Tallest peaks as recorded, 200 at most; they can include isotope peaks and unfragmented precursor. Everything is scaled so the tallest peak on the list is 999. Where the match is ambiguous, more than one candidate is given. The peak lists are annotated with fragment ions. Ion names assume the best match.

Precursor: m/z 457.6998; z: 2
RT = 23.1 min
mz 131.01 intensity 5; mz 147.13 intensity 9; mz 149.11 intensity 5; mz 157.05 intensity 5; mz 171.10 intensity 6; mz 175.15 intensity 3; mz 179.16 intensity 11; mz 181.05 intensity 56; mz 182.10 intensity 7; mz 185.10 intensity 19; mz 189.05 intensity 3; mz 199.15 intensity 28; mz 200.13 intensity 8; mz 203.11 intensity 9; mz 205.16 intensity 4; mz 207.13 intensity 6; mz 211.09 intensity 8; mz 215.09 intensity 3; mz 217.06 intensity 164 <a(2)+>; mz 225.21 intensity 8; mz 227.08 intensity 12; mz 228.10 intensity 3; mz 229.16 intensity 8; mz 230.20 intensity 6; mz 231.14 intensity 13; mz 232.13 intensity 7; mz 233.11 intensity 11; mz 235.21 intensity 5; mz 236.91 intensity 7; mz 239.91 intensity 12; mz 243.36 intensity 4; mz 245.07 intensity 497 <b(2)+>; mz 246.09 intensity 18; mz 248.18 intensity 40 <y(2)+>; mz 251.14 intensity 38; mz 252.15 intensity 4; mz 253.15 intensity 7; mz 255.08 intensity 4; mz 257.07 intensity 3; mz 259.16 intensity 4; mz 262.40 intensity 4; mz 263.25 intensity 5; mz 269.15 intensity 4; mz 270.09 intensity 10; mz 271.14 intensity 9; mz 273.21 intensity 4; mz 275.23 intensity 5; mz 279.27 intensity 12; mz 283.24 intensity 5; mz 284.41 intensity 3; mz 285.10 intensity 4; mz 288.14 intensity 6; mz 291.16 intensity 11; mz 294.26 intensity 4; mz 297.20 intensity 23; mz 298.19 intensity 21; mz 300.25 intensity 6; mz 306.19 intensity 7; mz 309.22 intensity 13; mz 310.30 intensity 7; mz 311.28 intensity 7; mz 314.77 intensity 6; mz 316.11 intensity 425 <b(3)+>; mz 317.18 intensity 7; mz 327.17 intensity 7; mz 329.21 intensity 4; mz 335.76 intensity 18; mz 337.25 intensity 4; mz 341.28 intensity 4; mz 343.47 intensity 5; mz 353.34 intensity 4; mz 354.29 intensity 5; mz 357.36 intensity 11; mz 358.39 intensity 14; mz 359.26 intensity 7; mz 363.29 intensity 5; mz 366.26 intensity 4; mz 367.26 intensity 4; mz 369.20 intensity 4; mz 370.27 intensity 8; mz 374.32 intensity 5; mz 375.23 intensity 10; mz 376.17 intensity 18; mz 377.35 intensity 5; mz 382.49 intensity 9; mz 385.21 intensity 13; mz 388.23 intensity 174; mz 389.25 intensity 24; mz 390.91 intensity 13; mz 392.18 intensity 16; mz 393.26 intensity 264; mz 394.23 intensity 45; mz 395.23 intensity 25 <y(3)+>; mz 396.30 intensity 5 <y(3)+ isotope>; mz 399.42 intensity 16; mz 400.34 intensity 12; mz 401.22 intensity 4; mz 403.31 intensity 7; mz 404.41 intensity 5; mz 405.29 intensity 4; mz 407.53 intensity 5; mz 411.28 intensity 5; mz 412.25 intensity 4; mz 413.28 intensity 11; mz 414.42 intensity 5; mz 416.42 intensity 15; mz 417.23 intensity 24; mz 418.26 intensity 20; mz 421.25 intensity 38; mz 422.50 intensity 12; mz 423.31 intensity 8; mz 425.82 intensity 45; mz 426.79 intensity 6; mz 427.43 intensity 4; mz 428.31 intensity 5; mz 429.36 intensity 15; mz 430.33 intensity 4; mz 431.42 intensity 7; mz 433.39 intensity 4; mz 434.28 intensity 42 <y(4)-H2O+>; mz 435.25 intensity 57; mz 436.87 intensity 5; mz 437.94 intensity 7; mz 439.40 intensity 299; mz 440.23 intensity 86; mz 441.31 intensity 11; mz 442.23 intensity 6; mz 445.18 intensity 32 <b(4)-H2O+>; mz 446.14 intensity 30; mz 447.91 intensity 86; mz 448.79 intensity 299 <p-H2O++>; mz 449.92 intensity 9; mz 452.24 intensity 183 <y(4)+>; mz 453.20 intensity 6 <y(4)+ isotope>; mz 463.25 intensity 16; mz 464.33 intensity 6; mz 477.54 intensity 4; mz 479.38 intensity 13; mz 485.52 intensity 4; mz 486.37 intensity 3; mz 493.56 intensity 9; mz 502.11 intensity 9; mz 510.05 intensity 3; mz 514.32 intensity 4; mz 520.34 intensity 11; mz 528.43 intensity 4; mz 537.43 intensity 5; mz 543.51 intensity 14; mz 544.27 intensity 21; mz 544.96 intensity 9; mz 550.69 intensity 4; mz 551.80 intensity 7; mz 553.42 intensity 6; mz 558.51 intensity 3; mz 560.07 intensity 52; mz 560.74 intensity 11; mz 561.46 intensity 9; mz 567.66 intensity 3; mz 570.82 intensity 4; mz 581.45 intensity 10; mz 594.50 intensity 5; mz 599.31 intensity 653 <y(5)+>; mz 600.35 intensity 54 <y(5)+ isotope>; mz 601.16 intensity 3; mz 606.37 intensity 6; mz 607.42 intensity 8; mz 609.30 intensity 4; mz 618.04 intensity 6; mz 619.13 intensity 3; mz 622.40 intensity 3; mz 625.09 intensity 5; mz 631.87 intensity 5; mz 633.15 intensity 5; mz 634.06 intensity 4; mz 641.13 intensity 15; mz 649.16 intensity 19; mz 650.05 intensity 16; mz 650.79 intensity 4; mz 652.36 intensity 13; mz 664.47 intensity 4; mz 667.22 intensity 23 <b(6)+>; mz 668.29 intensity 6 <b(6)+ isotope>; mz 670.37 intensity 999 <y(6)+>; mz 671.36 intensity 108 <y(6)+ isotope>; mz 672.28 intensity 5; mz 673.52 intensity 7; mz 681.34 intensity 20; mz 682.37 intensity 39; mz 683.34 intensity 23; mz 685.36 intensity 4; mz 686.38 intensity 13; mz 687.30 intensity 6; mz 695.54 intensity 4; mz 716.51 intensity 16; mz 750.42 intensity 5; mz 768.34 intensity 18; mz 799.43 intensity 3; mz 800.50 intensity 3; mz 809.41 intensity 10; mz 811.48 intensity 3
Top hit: DEAFGM[+15.9949]TK, confident
Chemical formula: C38H59N9O15S
Theoretical neutral mass: 913.3851 Da
Bonds covered: 5 of 7
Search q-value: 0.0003
Protein match: Aldehyde-alcohol dehydrogenase (adhE1, Q184F6)
Location: 97-104
Taxon: Clostridioides difficile
Observed mass: 913.385 Da
Residues whose order the peaks leave open: D1-E2, T7-K8

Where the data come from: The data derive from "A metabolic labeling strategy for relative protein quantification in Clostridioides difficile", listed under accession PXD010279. Source species: Clostridioides difficile 630. Proteolytic enzyme: trypsin. Spectra were acquired by CID fragmentation; the instrument was LTQ Orbitrap Velos. Low-resolution MS/MS; allow 0.5 m/z on fragment masses.